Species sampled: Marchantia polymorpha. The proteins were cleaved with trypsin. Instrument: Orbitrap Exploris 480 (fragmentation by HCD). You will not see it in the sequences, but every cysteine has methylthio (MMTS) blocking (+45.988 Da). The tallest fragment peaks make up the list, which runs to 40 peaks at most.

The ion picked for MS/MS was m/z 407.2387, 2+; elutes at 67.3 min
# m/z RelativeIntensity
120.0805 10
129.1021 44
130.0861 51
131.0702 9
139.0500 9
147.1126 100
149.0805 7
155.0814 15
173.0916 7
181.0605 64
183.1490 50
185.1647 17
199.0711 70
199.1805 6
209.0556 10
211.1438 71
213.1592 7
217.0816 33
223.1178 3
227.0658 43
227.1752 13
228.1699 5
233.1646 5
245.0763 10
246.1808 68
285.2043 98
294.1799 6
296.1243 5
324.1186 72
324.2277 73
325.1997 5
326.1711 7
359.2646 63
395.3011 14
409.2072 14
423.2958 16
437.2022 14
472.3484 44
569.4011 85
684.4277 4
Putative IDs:
* EDPLLVK | 99%
Calculated mass: 812.4644 Da
Mass error: -1.9 ppm
Share of listed intensity explained: 80%
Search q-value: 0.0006
Source protein: Uncharacterized protein (AXG93_773s1860, A0A176WCI0)
Organism: Marchantia polymorpha
Neutral mass: 812.463 Da
Order not fixed by the main ion series: none
Interpreted peaks:
mz,ion
129.1021,y1-H2O
130.0861,y1-NH3
147.1126,y1
183.1490,internal PL-CO
185.1647,internal LV-CO
199.1805,internal LL-CO
211.1438,internal PL
213.1592,internal LV
217.0816,a2
227.0658,b2-H2O
227.1752,internal LL
228.1699,y2-H2O
245.0763,b2
246.1808,y2
285.2043,y5++
324.1186,b3-H2O
324.2277,internal PLL
326.1711,internal DPL
359.2646,y3
423.2958,internal PLLV
437.2022,b4-H2O
472.3484,y4
569.4011,y5
684.4277,y6